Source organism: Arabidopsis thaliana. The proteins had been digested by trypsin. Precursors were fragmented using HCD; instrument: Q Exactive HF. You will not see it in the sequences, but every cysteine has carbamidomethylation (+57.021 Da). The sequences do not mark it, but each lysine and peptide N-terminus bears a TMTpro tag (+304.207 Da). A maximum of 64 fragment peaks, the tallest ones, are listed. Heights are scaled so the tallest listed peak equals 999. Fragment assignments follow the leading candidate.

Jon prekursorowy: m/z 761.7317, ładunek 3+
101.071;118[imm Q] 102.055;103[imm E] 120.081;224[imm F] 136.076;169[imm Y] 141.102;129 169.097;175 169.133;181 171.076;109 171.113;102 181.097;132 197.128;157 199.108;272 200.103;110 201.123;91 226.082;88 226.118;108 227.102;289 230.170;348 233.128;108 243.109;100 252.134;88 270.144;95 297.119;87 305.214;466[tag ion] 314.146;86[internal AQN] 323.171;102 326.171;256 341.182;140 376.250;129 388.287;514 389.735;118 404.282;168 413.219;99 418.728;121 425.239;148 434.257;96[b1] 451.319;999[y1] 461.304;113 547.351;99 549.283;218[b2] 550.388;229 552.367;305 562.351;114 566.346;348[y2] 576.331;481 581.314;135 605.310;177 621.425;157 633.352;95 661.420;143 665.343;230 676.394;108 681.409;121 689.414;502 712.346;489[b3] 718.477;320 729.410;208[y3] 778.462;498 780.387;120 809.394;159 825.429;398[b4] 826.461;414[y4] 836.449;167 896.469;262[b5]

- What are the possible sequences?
  EDYLAQNAFTPYDK
Conf.: 0.99
Likely co-fragmented peptide: VGDIM(ox)TEENKLITVTPETK/4 at m/z 762.43, with b2 461.304, y2 552.367, b3 576.331, y3 681.409, b4 689.414, y4 778.462, b5 836.449